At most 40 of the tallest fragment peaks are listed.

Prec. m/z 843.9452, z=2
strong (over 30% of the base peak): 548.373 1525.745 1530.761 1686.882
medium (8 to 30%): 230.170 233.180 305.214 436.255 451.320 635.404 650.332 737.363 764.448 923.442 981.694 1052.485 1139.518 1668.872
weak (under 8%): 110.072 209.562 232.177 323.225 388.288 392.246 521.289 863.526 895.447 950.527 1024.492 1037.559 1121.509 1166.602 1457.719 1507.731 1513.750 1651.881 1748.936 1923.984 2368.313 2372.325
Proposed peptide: (tmtpro)-SEESWESPK(tmtpro)
Estimated confidence: 0.99
PTMs: a TMTpro tag on the N-terminus and a TMTpro tag on K9
Monoisotopic mass: 1685.8758 Da
Share of listed intensity explained: 61%
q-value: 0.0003
From protein: Protein LYRIC (MTDH, A0A9F2WHS1)
Position in protein: 617-625
Protein's organism: Python bivittatus
Residues whose order the peaks leave open: none
Ion assignments: {"intact tag": 305.214, "b1": 392.246, "y1": 451.320, "b2": 521.289, "y2": 548.373, "y3": 635.404, "b3": 650.332, "b4": 737.363, "y4": 764.448, "a5": 895.447, "b5": 923.442, "y5": 950.527, "a6": 1024.492, "y6": 1037.559, "b6": 1052.485, "b7-18": 1121.509, "b7": 1139.518, "y7": 1166.602, "parent": 1686.882}

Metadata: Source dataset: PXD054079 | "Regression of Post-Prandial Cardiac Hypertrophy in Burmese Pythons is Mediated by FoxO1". Sample: Python bivittatus. The sample: material: heart ventricle tissue; mixed: pooled feeding timepoints (TMT multiplex). Proteolysis was carried out with trypsin. MS used: Q Exactive HF-X. The peak lists were processed by MaxQuant, which moves fragments of known charge to their 1+ m/z.